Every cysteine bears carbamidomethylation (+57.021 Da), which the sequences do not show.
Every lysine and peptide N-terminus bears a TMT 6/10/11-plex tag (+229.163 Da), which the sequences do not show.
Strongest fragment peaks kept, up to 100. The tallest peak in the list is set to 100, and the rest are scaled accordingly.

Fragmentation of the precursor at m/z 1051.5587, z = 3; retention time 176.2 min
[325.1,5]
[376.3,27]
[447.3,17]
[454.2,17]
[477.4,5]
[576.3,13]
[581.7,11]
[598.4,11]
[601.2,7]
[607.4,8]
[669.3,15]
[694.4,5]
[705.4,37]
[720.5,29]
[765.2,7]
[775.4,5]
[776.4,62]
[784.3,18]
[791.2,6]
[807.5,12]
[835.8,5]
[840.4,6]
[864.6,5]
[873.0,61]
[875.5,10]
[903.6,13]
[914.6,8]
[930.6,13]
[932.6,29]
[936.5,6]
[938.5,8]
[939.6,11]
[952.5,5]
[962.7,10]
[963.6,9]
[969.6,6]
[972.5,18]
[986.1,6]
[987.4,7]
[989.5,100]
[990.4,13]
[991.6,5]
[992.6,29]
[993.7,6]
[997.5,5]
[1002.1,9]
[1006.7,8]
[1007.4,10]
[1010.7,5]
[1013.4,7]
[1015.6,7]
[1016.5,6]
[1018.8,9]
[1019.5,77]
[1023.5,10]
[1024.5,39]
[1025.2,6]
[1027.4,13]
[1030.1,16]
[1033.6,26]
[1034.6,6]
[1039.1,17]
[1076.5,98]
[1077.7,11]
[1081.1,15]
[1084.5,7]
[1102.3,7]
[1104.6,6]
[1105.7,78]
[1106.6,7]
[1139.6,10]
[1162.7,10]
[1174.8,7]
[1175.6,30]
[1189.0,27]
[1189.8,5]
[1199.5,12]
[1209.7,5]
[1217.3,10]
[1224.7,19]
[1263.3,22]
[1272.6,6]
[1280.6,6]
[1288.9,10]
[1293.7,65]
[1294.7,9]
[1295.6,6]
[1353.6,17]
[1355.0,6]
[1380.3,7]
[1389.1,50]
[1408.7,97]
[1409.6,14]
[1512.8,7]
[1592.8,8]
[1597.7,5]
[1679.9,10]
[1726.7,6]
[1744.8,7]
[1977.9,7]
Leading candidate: TIYISGQIGMDPSSGQLVSGGVAEEAK
Estimated confidence: 99%
Modified residues: only the fixed ones; Precursor mass error: +2.1 ppm; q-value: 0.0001
Labelled peaks: {"376.3": "y_1", "447.3": "y_2", "576.3": "y_3", "607.4": "b_3", "705.4": "y_4", "720.5": "b_4", "776.4": "y_5", "807.5": "b_5", "840.4": "b_14^2", "864.6": "b_6", "873.0": "y_16^2", "875.5": "y_6", "914.6": "y_7-18", "930.6": "y_17^2", "932.6": "y_7", "972.5": "y_8-17", "989.5": "y_8", "990.4": "y_8 M+1", "992.6": "b_7", "993.7": "b_7 M+1", "1015.6": "y_19-18^2", "1024.5": "y_19^2", "1030.1": "b_18-18^2", "1039.1": "b_18^2", "1076.5": "y_9", "1081.1": "y_20^2", "1102.3": "b_20-18^2", "1105.7": "b_8", "1106.6": "b_8 M+1", "1139.6": "b_21^2", "1162.7": "b_9", "1175.6": "y_10", "1189.0": "b_22^2", "1217.3": "y_23^2", "1224.7": "b_23^2", "1288.9": "y_11", "1293.7": "b_10", "1294.7": "b_10 M+1", "1353.6": "b_25^2", "1380.3": "b_26-18^2", "1389.1": "b_26^2", "1408.7": "b_11", "1409.6": "b_11 M+1", "1592.8": "b_13", "1679.9": "b_14", "1744.8": "y_16", "1977.9": "b_17"}

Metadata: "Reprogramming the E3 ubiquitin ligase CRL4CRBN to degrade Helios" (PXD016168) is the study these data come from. Species: Homo sapiens. Recorded for this sample: run type: fraction series; strain: Jurkat; material: cells; health: T-cell acute lymphoblastic leukemia cell line; time: 4 hours; tmt channels: vehicle (DMSO) x3, ALV1 1 µM, ALV2 1 µM; fraction: 3. Protein cleavage by trypsin. The measurements used Orbitrap Fusion Lumos as the mass spectrometer and CID for fragmentation. Fragments were measured at unit resolution, so match them within 0.5 m/z.